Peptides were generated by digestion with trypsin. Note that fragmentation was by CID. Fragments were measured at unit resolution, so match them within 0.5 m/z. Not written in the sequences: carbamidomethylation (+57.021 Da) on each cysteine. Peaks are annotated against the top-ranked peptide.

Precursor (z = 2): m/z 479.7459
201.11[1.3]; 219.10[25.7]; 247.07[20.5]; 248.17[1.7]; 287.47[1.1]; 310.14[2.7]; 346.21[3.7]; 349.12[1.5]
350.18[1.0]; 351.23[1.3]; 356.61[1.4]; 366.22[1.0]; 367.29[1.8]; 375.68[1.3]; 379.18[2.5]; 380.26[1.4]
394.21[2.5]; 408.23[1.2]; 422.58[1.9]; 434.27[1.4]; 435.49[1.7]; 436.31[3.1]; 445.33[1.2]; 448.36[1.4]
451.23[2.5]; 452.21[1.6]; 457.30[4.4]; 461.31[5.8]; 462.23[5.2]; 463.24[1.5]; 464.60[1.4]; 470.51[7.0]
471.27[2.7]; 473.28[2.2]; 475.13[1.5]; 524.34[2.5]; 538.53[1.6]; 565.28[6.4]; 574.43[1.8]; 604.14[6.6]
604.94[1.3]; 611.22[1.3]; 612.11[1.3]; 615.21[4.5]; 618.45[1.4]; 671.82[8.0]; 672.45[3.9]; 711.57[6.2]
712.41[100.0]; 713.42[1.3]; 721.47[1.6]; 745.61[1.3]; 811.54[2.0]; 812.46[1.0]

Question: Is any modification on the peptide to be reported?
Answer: No, there is none to report.

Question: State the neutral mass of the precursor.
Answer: 957.477 Da, i.e. (m/z − 1.00728) × 2.

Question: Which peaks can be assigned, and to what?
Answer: y3 379.18, y4 565.28, y5 712.41, y6 811.54, b2 247.07, b3 394.21, a2 219.10, y5 13C 713.42

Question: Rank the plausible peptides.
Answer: FVFWMTK 99%

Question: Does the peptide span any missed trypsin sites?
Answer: No missed cleavages.

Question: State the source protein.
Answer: Teichoic acid D-alanyltransferase (dltB, P39580), residues 296 to 302.

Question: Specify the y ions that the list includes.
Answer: y3, y4, y5 and y6.

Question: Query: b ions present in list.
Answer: b2 and b3.